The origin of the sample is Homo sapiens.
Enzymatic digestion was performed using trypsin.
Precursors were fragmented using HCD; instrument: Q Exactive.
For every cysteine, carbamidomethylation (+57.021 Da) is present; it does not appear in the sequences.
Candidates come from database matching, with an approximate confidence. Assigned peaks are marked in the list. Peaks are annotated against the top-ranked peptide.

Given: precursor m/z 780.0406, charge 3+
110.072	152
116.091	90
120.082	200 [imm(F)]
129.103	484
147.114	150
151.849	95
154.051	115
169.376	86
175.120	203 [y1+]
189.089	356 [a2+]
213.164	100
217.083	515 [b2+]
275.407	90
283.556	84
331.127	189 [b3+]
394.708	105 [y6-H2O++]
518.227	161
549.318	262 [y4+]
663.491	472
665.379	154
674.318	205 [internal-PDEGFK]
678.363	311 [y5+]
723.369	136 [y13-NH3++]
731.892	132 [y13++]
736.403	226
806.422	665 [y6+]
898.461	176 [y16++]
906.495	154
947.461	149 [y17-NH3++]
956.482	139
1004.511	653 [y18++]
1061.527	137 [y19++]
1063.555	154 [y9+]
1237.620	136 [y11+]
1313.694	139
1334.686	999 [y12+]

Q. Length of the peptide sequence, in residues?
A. Length: 21 residues.

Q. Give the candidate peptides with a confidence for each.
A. SENPDEGFKPSSGTVQELNFR - 0.99

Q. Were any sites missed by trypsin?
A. None present.

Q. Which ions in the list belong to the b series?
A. b2 and b3.

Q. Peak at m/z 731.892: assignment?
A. It is y13++ at m/z 731.892: the last 13 residues (KPSSGTVQELNFR), charge 2+.